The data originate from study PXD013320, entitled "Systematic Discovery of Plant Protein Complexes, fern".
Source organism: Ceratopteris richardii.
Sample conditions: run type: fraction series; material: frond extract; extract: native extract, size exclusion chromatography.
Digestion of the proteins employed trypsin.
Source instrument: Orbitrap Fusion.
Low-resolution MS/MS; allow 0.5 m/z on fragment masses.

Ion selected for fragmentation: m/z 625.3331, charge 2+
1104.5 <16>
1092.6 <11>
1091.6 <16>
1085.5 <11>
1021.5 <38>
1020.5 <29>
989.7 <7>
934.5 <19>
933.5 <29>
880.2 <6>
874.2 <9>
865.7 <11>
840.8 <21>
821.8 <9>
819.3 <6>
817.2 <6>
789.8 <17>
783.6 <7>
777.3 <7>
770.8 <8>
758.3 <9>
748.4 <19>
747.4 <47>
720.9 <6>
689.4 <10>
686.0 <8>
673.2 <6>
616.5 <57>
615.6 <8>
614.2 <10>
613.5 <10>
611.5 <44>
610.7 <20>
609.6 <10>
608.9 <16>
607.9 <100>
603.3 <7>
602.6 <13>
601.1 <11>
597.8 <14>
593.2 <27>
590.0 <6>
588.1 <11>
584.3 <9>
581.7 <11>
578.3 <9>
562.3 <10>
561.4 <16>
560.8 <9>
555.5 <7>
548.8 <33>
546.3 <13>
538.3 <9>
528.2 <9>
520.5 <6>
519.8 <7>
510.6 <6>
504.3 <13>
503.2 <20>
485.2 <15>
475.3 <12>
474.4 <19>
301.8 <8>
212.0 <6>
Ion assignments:
ion	m/z
prec-H2O++	616.5
y6	747.4
y7	933.5
y8	1020.5
b5	503.2
y4	474.4
y6 isotope	748.4
y7 isotope	934.5
y9	1091.6
y5	561.4
b5-H2O	485.2
y9++	546.3
b10-H2O	1085.5
y9 isotope	1092.6
b6	689.4
b7-H2O	758.3
y10++	590.0
b3-H2O	212.0
Sequence: ASASWWSTLLK
Conf.: near certain, 99%
PTMs: none
Mass error: +1.1 ppm
Protein: Beta-glucosidase (KP509_11G082200, A0A8T2TRM4)
Residues: 487-497
Organism: Ceratopteris richardii
Precursor neutral mass: 1248.652 Da